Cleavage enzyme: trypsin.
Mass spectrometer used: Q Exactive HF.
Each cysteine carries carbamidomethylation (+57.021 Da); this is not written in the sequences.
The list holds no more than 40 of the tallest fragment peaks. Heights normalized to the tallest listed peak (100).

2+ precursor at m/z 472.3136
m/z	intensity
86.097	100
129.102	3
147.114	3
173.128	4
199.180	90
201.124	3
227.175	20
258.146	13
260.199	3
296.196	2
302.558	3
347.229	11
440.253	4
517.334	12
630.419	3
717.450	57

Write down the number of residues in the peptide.
Residues: 9.

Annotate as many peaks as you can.
86.097 → L/I immonium
129.102 → y1-H2O
147.114 → y1
173.128 → int. IS-CO
199.180 → a2
201.124 → int. IS
227.175 → b2
258.146 → int. SLG
260.199 → y2
296.196 → b3-H2O
347.229 → y3
517.334 → y5
630.419 → y6
717.450 → y7

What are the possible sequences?
LISLGLSLK
Estimated probability: 0.99